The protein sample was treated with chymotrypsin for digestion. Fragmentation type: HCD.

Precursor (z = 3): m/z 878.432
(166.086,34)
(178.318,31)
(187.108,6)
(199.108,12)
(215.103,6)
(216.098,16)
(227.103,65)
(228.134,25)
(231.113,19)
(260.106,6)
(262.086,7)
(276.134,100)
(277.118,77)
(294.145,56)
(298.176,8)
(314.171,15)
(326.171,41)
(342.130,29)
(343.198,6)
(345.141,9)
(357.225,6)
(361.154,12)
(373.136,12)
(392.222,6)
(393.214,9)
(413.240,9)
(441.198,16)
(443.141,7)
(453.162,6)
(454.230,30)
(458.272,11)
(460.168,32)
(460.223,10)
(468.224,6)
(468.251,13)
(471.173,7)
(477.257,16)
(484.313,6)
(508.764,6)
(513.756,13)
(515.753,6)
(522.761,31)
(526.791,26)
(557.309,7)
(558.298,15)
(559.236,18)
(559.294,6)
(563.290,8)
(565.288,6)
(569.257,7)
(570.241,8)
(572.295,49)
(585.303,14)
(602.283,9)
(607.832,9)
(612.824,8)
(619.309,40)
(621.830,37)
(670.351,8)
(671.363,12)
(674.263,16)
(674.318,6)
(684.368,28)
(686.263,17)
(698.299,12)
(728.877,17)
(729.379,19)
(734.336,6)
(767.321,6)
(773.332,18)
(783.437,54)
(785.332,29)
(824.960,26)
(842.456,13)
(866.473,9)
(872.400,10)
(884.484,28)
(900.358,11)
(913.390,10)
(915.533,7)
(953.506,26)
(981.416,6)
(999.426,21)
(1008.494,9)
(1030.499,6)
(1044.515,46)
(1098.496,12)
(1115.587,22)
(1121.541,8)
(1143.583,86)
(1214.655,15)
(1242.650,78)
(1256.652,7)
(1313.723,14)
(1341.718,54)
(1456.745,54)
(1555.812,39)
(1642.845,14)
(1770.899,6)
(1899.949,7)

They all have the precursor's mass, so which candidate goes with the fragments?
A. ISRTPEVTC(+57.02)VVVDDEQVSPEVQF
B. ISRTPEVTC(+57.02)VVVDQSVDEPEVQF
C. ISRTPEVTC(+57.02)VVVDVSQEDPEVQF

ISRTPEVTC(+57.02)VVVDVSQEDPEVQF, listed as C.

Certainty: very high
Marked peaks: 166.086 -> y1, 187.108 -> internal-VS, 199.108 -> internal-TP, 215.103 -> internal-VD, 216.098 -> internal-SQ, 227.103 -> internal-PE, 228.134 -> internal-VQ, 260.106 -> internal-C(+57.02)V, 262.086 -> internal-TC(+57.02), 276.134 -> y2-H2O, 277.118 -> y2-NH3, 294.145 -> y2, 314.171 -> internal-VVD, 326.171 -> internal-PEV, 342.130 -> internal-EDP, 345.141 -> internal-SQE, 357.225 -> b3, 361.154 -> internal-VTC(+57.02), 373.136 -> internal-QED, 392.222 -> b7++, 393.214 -> y3, 413.240 -> internal-VVVD, 441.198 -> internal-DPEV, 454.230 -> internal-PEVQ, 458.272 -> b4, 460.168 -> internal-SQED, 460.223 -> internal-VTC(+57.02)V, 471.173 -> internal-EDPE, 513.756 -> b9-H2O++, 522.761 -> b9++, 563.290 -> b10-H2O++, 572.295 -> b10++, 602.283 -> y5-NH3, 612.824 -> b11-H2O++, 619.309 -> y5, 621.830 -> b11++, 671.363 -> b12++, 684.368 -> b6, 728.877 -> b13++, 729.379 -> b13++ isotope, 734.336 -> y6, 783.437 -> b7, 866.473 -> b8-H2O, 884.484 -> b8, 1044.515 -> b9, 1115.587 -> a10, 1143.583 -> b10, 1214.655 -> a11, 1242.650 -> b11, 1313.723 -> a12, 1341.718 -> b12, 1456.745 -> b13, 1555.812 -> b14, 1642.845 -> b15, 1770.899 -> b16, 1899.949 -> b17